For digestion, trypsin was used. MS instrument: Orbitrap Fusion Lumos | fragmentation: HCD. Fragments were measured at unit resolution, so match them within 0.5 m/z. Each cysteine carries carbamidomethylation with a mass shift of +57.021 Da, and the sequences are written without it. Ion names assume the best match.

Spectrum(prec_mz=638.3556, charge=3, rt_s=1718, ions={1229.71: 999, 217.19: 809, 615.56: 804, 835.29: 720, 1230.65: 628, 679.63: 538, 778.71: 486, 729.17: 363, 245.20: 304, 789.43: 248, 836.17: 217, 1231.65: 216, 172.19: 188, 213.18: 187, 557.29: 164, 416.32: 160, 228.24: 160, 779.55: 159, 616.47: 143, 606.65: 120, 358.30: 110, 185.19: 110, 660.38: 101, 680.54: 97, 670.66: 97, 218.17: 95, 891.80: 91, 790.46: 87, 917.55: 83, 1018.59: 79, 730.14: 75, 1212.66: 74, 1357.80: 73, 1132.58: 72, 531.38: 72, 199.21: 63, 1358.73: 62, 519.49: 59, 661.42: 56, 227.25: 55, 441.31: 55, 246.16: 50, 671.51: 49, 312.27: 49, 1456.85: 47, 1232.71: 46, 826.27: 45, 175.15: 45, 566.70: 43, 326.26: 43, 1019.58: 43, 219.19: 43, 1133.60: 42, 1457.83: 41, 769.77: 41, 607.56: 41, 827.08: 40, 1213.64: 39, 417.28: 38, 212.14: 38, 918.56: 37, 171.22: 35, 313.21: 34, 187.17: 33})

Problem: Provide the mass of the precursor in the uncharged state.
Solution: 1912.045 Da [(m/z − 1.00728) × 3].

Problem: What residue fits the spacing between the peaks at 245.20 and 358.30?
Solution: The difference is 113.10, which corresponds to leucine or isoleucine (L/I), residue mass 113.08.

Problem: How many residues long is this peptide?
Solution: The peptide is 16 residues long.

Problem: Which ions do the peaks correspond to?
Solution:
* 175.15 = y1
* 217.19 = a2
* 227.25 = b2-18
* 245.20 = b2
* 358.30 = b3
* 416.32 = y3
* 417.28 = y3 13C
* 531.38 = y4
* 557.29 = y14(3+)
* 566.70 = y9(2+)
* 606.65 = y10-18(2+)
* 615.56 = y10(2+)
* 660.38 = y5
* 661.42 = y5 13C
* 670.66 = y11-18(2+)
* 679.63 = y11(2+)
* 729.17 = y12(2+)
* 778.71 = y13(2+)
* 789.43 = y6
* 790.46 = y6 13C
* 835.29 = y14(2+)
* 891.80 = y15(2+)
* 917.55 = y7
* 918.56 = y7 13C
* 1018.59 = y8
* 1019.58 = y8 13C
* 1132.58 = y9
* 1133.60 = y9 13C
* 1212.66 = y10-17
* 1213.64 = y10-17 13C
* 1229.71 = y10
* 1230.65 = y10 13C
* 1357.80 = y11
* 1358.73 = y11 13C
* 1456.85 = y12
* 1457.83 = y12 13C

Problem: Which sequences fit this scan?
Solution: MIIVVKPNTKEEDIQR
How sure: very strong, 99%

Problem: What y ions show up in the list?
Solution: y1, y3, y4, y5, y6, y7, y8, y9, y10, y11, y12, y13, y14 and y15.

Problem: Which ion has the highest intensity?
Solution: It is y10 at m/z 1229.71: the last 10 residues (PNTKEEDIQR), charge 1+.